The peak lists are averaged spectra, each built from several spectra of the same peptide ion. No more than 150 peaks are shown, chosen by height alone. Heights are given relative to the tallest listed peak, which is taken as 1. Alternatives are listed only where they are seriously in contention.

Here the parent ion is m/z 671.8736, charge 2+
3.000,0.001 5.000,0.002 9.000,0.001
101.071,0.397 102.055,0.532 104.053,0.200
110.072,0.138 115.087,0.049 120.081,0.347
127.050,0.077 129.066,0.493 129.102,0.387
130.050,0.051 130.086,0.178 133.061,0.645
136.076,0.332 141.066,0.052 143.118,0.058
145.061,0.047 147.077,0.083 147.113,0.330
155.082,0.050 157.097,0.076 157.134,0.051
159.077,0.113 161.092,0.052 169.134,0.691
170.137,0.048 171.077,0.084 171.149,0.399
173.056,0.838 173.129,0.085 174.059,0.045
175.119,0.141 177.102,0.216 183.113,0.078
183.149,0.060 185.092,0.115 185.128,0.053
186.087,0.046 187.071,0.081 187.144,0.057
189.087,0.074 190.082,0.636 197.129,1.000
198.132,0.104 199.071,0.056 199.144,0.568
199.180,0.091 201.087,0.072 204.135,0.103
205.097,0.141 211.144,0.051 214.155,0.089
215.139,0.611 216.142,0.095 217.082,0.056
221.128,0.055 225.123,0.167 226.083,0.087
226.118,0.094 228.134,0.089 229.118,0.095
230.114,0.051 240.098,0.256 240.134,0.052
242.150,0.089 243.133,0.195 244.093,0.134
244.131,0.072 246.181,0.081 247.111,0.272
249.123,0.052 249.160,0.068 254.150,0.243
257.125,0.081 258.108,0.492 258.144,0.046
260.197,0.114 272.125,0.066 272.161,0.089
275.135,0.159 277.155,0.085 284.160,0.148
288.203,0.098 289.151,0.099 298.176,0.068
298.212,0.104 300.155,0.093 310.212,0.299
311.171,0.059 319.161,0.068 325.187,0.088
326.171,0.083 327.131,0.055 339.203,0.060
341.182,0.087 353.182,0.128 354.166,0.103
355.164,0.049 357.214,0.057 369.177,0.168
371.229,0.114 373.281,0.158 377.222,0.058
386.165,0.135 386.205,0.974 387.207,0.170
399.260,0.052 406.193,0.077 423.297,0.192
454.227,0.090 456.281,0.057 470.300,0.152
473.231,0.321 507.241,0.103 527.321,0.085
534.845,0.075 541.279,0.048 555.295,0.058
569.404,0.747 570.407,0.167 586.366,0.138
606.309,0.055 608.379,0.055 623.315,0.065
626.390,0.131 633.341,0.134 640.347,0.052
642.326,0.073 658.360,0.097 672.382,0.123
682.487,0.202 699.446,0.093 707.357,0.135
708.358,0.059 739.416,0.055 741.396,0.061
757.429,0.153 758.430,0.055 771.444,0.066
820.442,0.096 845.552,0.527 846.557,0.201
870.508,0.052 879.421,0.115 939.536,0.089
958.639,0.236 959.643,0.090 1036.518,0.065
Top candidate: VVVTGLGMLSPVGN, 99%
Intensity explained: 29%
Cleavages seen: 11 of 13
Source protein: 3-oxoacyl-[acyl-carrier-protein] synthase 2 (fabF, P0AAI5)
Location: 6-19
Species: Escherichia coli
Stretches of unproven order: L6-G7
Matched peaks: 386.21 = y4 | 173.06 = y2-17 | 133.06 = y1 | 190.08 = y2 | 199.14 = b2 | 171.15 = a2 | 473.23 = y5 | 254.15 = int PVG | 104.05 = immonium M | 387.21 = y4 iso1 | 369.18 = y4-17 | 757.43 = b8 | 284.16 = int SPV | 626.39 = b7 | 371.23 = int VTGL | 298.21 = b3 | 289.15 = y3 | 272.16 = int TGL | 228.13 = int GLG | 939.54 = b10-18 | 341.18 = int SPVG | 298.18 = int LSP | 272.13 = y3-17 | 357.21 = int VVTG | 456.28 = b5 | 608.38 = b7-18 | 739.42 = b8-18 | 758.43 = b8 iso1 | 399.26 = b4 | 240.13 = int VTG-18 | 870.51 = b9 | 258.14 = int VTG | 174.06 = y2-17 iso1

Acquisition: The origin of the sample is Escherichia coli. Tandem mass spectra were obtained by HCD.